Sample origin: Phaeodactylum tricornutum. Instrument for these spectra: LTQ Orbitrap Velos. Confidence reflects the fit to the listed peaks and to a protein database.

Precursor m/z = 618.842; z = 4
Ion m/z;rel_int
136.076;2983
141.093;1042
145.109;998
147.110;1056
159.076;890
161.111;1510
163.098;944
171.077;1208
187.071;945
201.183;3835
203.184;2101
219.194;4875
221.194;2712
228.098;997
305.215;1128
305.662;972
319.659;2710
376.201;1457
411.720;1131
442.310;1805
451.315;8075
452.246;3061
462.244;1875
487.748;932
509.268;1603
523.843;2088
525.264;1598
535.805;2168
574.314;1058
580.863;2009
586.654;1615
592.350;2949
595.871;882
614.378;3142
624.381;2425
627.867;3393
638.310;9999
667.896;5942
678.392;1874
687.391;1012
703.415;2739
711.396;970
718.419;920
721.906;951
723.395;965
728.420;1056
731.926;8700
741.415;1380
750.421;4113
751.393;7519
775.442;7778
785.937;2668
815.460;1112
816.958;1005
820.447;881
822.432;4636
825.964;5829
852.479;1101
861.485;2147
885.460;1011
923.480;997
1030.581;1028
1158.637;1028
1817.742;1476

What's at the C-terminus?
Lysine (K).

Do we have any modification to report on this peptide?
Yes, it bears an iTRAQ 8-plex tag on the N-terminus, an iTRAQ 8-plex tag on K1, oxidation on M2 and an iTRAQ 8-plex tag on K15.

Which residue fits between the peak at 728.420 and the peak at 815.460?
The spacing of 87.040 matches serine (S), whose residue mass is 87.032.

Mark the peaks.
451.315 is y1 +K(+304.21), 614.378 is y2 +Y, 728.420 is y3 +N, 815.460 is y4 +S, 535.805 is b4^2, 592.350 is b5^2 +L, 627.867 is b6^2 +A, 678.392 is b7^2 +T, 721.906 is b8^2 +S, 750.421 is b9^2 +G, 785.937 is b10^2 +A, 711.396 is y3-NH3, 885.460 is y5-NH3, 741.415 is b9-H2O^2, 820.447 is b11-H2O^2, 136.076 is imm Y, 305.215 is whole tag

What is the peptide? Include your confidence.
(+304.21)-K(+304.21)M(+15.99)GELATSGASSNYK(+304.21), 0.99

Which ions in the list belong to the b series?
b4, b5, b6, b7, b8, b9 and b10.